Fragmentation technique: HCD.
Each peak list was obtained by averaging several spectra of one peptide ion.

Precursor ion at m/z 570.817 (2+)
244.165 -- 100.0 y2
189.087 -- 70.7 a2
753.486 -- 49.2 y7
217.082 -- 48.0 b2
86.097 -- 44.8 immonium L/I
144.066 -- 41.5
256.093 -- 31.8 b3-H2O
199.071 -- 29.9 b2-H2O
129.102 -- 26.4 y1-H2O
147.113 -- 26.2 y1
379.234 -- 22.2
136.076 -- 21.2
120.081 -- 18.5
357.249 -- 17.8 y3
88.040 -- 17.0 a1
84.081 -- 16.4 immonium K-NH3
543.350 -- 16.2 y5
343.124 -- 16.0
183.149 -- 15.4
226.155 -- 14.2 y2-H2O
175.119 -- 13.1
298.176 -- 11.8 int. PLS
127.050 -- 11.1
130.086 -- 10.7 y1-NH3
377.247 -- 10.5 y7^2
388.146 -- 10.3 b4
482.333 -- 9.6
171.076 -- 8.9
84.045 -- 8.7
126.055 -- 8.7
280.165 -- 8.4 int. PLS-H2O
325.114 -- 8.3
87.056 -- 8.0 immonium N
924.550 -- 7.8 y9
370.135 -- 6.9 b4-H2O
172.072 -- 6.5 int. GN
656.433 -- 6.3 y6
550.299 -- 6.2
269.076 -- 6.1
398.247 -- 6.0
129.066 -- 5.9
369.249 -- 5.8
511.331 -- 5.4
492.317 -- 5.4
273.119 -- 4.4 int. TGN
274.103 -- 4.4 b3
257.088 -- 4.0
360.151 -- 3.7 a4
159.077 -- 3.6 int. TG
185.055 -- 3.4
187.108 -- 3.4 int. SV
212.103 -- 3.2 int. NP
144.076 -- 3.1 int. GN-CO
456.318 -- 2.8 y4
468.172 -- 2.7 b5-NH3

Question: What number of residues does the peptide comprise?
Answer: Its length is 11 residues.

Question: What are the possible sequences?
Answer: DTGNPLSVIPK
Chance of being right: 0.99